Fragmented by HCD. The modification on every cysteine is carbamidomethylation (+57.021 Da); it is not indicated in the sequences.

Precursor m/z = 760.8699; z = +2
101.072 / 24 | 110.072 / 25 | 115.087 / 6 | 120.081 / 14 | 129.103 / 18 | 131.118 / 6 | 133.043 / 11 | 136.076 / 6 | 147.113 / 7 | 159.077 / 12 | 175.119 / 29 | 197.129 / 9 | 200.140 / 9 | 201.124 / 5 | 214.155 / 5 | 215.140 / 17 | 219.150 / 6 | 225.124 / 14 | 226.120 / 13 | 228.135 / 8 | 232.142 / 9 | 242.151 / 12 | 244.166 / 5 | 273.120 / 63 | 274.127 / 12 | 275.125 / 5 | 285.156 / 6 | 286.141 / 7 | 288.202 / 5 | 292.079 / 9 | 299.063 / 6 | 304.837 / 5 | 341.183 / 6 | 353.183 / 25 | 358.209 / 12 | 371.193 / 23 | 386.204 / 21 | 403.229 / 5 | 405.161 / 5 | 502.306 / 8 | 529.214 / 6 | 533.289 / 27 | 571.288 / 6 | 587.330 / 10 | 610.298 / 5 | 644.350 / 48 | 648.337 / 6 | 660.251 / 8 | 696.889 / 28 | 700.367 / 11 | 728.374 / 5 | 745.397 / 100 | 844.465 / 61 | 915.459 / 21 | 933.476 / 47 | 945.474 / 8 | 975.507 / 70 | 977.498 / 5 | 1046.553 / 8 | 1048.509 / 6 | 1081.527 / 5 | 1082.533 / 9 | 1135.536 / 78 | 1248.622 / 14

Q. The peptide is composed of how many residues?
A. Number of residues: 15.

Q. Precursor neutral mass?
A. Computed: 1519.725 Da. Method: (m/z − 1.00728) × 2.

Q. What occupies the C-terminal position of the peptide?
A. The residue is arginine (R).

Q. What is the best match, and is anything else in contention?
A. TGNLCMVTGGANLGR - 99%

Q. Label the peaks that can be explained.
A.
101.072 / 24 n/a | 110.072 / 25 n/a | 115.087 / 6 n/a | 120.081 / 14 n/a | 129.103 / 18 n/a | 131.118 / 6 n/a | 133.043 / 11 immonium C(cam) | 136.076 / 6 n/a | 147.113 / 7 n/a | 159.077 / 12 b2 | 175.119 / 29 y1 | 197.129 / 9 n/a | 200.140 / 9 internal-NL-CO | 201.124 / 5 internal-VT | 214.155 / 5 n/a | 215.140 / 17 n/a | 219.150 / 6 n/a | 225.124 / 14 n/a | 226.120 / 13 n/a | 228.135 / 8 internal-NL | 232.142 / 9 y2 | 242.151 / 12 n/a | 244.166 / 5 n/a | 273.120 / 63 b3 | 274.127 / 12 n/a | 275.125 / 5 n/a | 285.156 / 6 internal-GNL | 286.141 / 7 n/a | 288.202 / 5 n/a | 292.079 / 9 internal-CM | 299.063 / 6 n/a | 304.837 / 5 n/a | 341.183 / 6 n/a | 353.183 / 25 n/a | 358.209 / 12 a4 | 371.193 / 23 n/a | 386.204 / 21 b4 | 403.229 / 5 n/a | 405.161 / 5 internal-LCM | 502.306 / 8 n/a | 529.214 / 6 b5-NH3 | 533.289 / 27 n/a | 571.288 / 6 n/a | 587.330 / 10 y6 | 610.298 / 5 n/a | 644.350 / 48 y7 | 648.337 / 6 n/a | 660.251 / 8 b6-NH3 | 696.889 / 28 n/a | 700.367 / 11 n/a | 728.374 / 5 y8-NH3 | 745.397 / 100 y8 | 844.465 / 61 y9 | 915.459 / 21 n/a | 933.476 / 47 n/a | 945.474 / 8 n/a | 975.507 / 70 y10 | 977.498 / 5 n/a | 1046.553 / 8 n/a | 1048.509 / 6 n/a | 1081.527 / 5 n/a | 1082.533 / 9 n/a | 1135.536 / 78 y11 | 1248.622 / 14 y12

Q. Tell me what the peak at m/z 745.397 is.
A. m/z 745.397 is assigned as y8, that is, the last 8 residues (TGGANLGR), charge 1+.

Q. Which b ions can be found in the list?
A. b2, b3 and b4.

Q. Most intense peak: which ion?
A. You are looking at y8 at m/z 745.397, which corresponds to the last 8 residues (TGGANLGR), charge 1+.